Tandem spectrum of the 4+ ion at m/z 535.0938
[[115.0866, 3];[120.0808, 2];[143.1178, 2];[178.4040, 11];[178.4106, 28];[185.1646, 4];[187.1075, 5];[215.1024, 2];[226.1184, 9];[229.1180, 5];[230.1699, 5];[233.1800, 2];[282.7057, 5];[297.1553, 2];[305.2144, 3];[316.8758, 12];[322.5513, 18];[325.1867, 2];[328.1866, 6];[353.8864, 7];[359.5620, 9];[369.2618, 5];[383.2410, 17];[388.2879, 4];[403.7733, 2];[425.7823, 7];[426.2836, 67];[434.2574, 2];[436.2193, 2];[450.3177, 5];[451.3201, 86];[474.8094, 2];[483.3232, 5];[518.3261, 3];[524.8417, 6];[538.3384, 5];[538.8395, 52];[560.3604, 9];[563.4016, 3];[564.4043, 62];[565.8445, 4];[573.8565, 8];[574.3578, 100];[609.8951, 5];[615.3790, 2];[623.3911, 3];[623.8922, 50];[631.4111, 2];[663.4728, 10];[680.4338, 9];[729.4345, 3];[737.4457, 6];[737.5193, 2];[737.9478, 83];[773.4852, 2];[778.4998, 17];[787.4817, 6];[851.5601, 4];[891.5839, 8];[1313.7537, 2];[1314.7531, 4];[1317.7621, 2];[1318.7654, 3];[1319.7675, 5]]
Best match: (+304.21)-K(+304.21)NPQAVLDVLK(+304.21) (99%)
Modified residues: a TMTpro tag on the N-terminus, a TMTpro tag on K1 and a TMTpro tag on K11
Mass error: +0.4 ppm
Share of listed intensity explained: 74%
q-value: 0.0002
Observed mass: 2136.346 Da
Assignments: int DV-CO = 187.11, int DV = 215.10, int PQ = 226.12, int LD = 229.12, y2 2+ = 282.71, int PQA = 297.16, tag ion = 305.21, int VLD = 328.19, b1 2+ = 369.26, b2 2+ = 426.28, y1 = 451.32, b3 2+ = 474.81, b4 2+ = 538.84, y2 = 564.40, b5-NH3 2+ = 565.84, b5 2+ = 574.36, b6-NH3 2+ = 615.38, b6 2+ = 623.89, y3 = 663.47, b7 2+ = 680.43, b8-NH3 2+ = 729.43, b1 = 737.52, b8 2+ = 737.95, y4 = 778.50, b9 2+ = 787.48, b2 = 851.56, y5 = 891.58

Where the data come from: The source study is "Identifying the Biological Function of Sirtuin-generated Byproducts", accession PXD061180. Organism(s): Homo sapiens. Sample details: strain: HCT116; material: cell lysate; extract: soluble fraction after 48-58 °C heat gradient; multiplexed treatments: water control, O-acetyl-ADP-ribose, ADP-ribose, nicotinamide, NAD, AMP (1 mM each). Proteins were subjected to digestion with trypsin. Run on Orbitrap Fusion Lumos, fragmented with HCD.